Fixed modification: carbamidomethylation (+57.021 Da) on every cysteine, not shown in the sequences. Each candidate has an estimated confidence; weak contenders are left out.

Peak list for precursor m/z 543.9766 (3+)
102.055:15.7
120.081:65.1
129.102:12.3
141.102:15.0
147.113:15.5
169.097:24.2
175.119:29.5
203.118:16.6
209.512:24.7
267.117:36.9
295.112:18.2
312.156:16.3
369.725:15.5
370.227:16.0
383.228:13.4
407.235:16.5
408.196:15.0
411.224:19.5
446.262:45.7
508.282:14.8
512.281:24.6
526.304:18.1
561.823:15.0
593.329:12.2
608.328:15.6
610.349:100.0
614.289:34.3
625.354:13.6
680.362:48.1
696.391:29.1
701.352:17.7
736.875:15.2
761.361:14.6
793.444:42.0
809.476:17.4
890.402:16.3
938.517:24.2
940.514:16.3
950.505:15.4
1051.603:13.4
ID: (pyro)-QSIVPALEIANAHRK, 99%
Modified residues: cyclisation to pyroglutamate on the N-terminus
Formula: C72H120N22O21
Precursor mass error: +5.0 ppm
Intensity explained: 37%
Protein match: 60 kDa heat shock protein, mitochondrial (HSPD1, P10809)
Residues: 255-269
Taxon: Homo sapiens
Order taken from the database: Q1-I3, N11-R14
Assignments:
- imm E, 102.06
- y1-H2O, 129.10
- y1, 147.11
- b3, 312.16
- a4, 383.23
- b4, 411.22
- b5, 508.28
- y9(2+), 526.30
- y10(2+), 561.82
- y5-NH3, 608.33
- y11(2+), 610.35
- y5, 625.35
- y6, 696.39
- y7, 809.48
- y8, 938.52
- y9, 1051.60
Probable co-eluting peptide: M(ox)FLSFPTTK (2+, m/z 544.28): b2 295.11, b3 408.20, y4 446.26, y5 593.33, y6 680.36, y7 793.44, y8 940.51

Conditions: In terms of species, the sample is from Homo sapiens. Conditions of this sample: material: stimulated saliva; extract: LysC and trypsin digest; method: nano-LC C18 reversed phase, Q Exactive HF, top12 DDA HCD. The technique used to fragment the peptides was HCD.